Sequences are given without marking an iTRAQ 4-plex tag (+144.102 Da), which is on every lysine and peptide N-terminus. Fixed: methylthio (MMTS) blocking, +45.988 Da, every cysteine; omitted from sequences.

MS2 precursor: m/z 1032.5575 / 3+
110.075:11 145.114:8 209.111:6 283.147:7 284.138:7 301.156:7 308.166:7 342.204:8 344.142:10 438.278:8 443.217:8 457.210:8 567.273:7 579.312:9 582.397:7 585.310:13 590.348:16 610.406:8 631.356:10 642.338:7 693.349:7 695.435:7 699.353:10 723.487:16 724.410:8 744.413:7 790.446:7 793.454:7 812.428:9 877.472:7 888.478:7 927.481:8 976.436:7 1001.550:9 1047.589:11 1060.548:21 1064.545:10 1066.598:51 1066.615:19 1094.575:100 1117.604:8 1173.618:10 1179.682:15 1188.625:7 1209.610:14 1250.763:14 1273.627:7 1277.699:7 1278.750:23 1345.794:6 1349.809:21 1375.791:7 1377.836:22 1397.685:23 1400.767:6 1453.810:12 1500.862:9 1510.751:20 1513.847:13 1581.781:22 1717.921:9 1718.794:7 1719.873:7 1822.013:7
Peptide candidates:
* RPIVIPMDIVVHAIGMDPNALNPEIAR (prob. 0.90)
Precursor error: -12.9 ppm
Matched intensity: 46%
From protein: CoB--CoM heterodisulfide reductase iron-sulfur subunit A family protein (DN052_09120, A0A2W1KMS7)
Order not fixed by the main ion series: R1-V4, P6-D8, G15-M16, P18-R27
Assigned peaks:
110.075 11 ?
145.114 8 ?
209.111 6 ?
283.147 7 ?
284.138 7 ?
301.156 7 ?
308.166 7 int. VHA
342.204 8 y3-17
344.142 10 ?
438.278 8 ?
443.217 8 ?
457.210 8 ?
567.273 7 ?
579.312 9 ?
582.397 7 ?
585.310 13 ?
590.348 16 b9(2+)
610.406 8 b4
631.356 10 ?
642.338 7 ?
693.349 7 ?
695.435 7 ?
699.353 10 y13(2+)
723.487 16 b5
724.410 8 ?
744.413 7 ?
790.446 7 ?
793.454 7 b13(2+)
812.428 9 ?
877.472 7 ?
888.478 7 ?
927.481 8 ?
976.436 7 ?
1001.550 9 b17(2+)
1047.589 11 ?
1060.548 21 ?
1064.545 10 y20-17(2+)
1066.598 51 ?
1066.615 19 b8
1094.575 100 y10
1117.604 8 ?
1173.618 10 ?
1179.682 15 b9
1188.625 7 ?
1209.610 14 y11
1250.763 14 a10
1273.627 7 ?
1277.699 7 ?
1278.750 23 b10
1345.794 6 ?
1349.809 21 ?
1375.791 7 ?
1377.836 22 b11
1397.685 23 y13
1400.767 6 ?
1453.810 12 ?
1500.862 9 ?
1510.751 20 y14
1513.847 13 ?
1581.781 22 y15
1717.921 9 ?
1718.794 7 ?
1719.873 7 ?
1822.013 7 ?

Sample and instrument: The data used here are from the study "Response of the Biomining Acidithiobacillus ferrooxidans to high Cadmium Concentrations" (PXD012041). Species sampled: Acidithiobacillus ferrooxidans ATCC 53993. Conditions of this sample: strain: ATCC 53993; material: cells; itraq mix: control (114), adapted to 100 mM CdSO4 (115), 60 min shock in 75 mM CdSO4 (116). Proteins were proteolysed with trypsin. Data were collected on TripleTOF 5600.